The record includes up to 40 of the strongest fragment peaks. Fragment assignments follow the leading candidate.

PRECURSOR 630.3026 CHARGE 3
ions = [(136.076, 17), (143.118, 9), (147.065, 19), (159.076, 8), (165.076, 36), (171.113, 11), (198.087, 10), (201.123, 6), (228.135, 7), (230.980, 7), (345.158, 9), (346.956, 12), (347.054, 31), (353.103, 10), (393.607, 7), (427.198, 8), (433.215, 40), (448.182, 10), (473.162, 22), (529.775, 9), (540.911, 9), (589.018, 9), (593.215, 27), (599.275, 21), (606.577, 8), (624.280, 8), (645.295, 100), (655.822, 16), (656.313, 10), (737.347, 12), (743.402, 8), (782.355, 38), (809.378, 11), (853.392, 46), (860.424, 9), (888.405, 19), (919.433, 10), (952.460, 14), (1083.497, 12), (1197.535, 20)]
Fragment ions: y4 433.215 | y6 645.295 | y7 782.355 | y8 853.392 | y8^2 427.198 | y9 952.460 | y10 1083.497 | y11 1197.535 | y11^2 599.275 | y12^2 655.822 | y13^2 737.347 | y15^2 809.378 | y17^2 888.405 | b2 171.113 | b9-H2O 919.433 | a2 143.118 | int. GT 159.076 | int. LN 228.135 | int. NMV 345.158 | imm. Y 136.076
Best hit: IGTGSYLNMVAHPDGSNR
Confidence: almost certain
Calculated monoisotopic mass: 1887.8897 Da; Precursor mass error: -2.0 ppm; Explained intensity: 62%; Precursor neutral mass: 1887.886 Da; Residues whose order the peaks leave open: G4-S5, P13-D14, G15-R18

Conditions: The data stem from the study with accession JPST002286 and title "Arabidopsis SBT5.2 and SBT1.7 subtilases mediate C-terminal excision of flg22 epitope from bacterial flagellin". Apoplastic fluid or o-chlorophenol-extracted culture medium proteins (or gel pieces) reduced with TCEP, alkylated, Lys-C/trypsin digested, C18 desalted; flagellin digests extracted without trypsin. Nano-LC C18, Q Exactive DDA, HCD top10. Sample details: organism: Arabidopsis thaliana; strain: Columbia; material: native 2D gel piece of submerged culture medium; genotype: wild type; medium: B5 liquid medium with 1% sucrose; extract: in-gel Lys-C/trypsin digest. Digestion protease: trypsin. The spectra come from Q Exactive, and fragmentation was by HCD.